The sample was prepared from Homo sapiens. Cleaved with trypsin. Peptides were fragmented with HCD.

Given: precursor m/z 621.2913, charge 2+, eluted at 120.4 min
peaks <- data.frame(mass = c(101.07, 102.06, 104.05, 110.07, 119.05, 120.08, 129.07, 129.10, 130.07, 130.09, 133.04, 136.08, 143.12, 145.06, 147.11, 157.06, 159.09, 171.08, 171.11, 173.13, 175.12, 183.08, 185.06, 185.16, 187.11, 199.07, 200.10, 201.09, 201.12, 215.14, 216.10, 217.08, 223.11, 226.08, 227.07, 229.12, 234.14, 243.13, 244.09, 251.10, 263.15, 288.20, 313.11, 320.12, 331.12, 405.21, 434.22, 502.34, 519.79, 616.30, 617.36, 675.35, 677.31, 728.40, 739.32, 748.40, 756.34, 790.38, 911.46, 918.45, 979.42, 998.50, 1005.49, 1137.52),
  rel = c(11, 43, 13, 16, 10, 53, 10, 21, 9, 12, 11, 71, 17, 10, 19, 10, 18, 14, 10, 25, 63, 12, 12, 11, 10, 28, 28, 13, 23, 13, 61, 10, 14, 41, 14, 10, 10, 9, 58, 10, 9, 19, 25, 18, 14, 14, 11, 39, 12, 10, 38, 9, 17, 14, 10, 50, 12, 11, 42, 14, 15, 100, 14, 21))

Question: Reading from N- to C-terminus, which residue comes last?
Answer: R, arginine.

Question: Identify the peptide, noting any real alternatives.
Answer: {"NESYMDTLIR": 0.90}

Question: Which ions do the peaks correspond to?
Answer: 102.06 -> imm(E) | 104.05 -> imm(M) | 136.08 -> imm(Y) | 175.12 -> y1 | 199.07 -> internal-ES-H2O | 215.14 -> internal-TL | 216.10 -> a2 | 217.08 -> internal-ES | 223.11 -> internal-SY-CO | 226.08 -> b2-H2O | 227.07 -> b2-NH3 | 244.09 -> b2 | 251.10 -> internal-SY | 288.20 -> y2 | 313.11 -> b3-H2O | 331.12 -> b3 | 502.34 -> y4 | 617.36 -> y5 | 748.40 -> y6 | 911.46 -> y7 | 998.50 -> y8

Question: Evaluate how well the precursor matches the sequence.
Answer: The theoretical m/z is 621.2952, which gives an error of -6.2 ppm.

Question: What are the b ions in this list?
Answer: b2 and b3.